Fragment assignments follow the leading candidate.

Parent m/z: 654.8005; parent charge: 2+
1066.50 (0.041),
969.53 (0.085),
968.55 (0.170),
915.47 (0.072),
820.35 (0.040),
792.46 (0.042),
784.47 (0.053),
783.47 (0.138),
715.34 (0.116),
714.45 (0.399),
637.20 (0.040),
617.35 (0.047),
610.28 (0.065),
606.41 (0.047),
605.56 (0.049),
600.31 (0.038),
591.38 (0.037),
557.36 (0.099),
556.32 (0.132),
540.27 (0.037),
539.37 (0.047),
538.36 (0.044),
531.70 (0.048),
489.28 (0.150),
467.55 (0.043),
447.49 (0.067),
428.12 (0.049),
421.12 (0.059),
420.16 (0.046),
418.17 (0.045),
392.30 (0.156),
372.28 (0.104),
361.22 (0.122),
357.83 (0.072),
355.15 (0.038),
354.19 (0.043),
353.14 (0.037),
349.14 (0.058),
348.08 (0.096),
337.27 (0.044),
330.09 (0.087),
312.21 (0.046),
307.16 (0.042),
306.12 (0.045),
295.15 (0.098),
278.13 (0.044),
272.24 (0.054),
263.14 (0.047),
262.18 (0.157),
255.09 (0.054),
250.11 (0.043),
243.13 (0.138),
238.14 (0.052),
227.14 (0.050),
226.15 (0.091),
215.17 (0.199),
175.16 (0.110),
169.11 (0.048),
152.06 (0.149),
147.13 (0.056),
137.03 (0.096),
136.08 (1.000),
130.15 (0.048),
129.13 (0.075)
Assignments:
ion	m/z
y1 +R	175.16
y2 +S	262.18
y3 +V	361.22
y4 +Q	489.28
y5 +Q	617.35
y6 +P	714.45
y6(2+)	357.83
y9 +GQS[+79.9663]	1066.50
b2 +LE	243.13
b4 +GQ	428.12
b7 +S[+79.9663]PQ	820.35
y5-17	600.31
y7-98	783.47
y7-98(2+)	392.30
y9-98	968.55
b2-17	226.15
a2	215.17
a3	272.24
y6 iso1	715.34
y7-98 iso1	784.47
y9-98 iso1	969.53
Candidate peptides:
#1 LEGQS[+79.9663]PQQVSR, high
Mods: phosphorylation on S5; Precursor error: -0.5 ppm; Share of listed intensity explained: 41%; Backbone bonds with an ion: 8 of 10; Protein match: Tax1-binding protein 1 homolog (Tax1bp1, Q3UKC1); Protein's organism: Mus musculus; Residues whose order the peaks leave open: L1-E2, G3-Q4

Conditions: Sample species: Mus musculus. Recorded on Orbitrap Fusion Lumos. Fragment m/z values are accurate only to about 0.5.